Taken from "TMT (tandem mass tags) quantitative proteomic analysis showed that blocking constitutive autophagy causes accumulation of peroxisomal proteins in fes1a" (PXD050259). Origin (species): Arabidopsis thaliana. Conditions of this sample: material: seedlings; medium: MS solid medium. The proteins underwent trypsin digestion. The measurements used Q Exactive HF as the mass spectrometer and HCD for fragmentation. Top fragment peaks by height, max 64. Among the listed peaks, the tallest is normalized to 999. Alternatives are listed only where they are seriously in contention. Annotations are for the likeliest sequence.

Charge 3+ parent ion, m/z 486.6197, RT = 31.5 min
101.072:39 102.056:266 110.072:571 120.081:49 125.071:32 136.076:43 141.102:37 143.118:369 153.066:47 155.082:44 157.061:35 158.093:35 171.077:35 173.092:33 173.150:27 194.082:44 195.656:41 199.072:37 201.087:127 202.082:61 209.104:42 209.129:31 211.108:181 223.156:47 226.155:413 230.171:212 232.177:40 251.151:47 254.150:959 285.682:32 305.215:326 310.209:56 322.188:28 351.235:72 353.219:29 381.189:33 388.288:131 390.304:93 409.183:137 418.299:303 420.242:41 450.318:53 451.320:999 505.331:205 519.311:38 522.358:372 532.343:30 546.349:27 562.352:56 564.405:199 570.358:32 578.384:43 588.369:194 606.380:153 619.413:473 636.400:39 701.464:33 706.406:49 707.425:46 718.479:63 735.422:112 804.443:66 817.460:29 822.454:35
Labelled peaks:
* 451.32 = y1
* 522.36 = y2
* 636.40 = y3
* 418.30 = b1
* 505.33 = b2
* 606.38 = b3
* 735.42 = b4
* 822.45 = b5
* 706.41 = y4-17
* 353.22 = y4-18(2+)
* 588.37 = b3-18
* 804.44 = b5-18
* 390.30 = a1
* 578.38 = a3
* 707.43 = a4
* 102.06 = E immonium
* 305.22 = whole tag
Peptide candidates:
1. [TMTpro]-LSTESNAK[TMTpro] (0.99)
PTMs: a TMTpro tag on the N-terminus and a TMTpro tag on K8; Molecular formula: C50[13C]14H110N12[15N]4O21; Calculated monoisotopic mass: 1456.8383 Da; Precursor error: -0.7 ppm; Matched intensity: 39%; Bond coverage: 7 of 7; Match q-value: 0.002; Neutral mass: 1456.837 Da; Residues the ladder does not order: none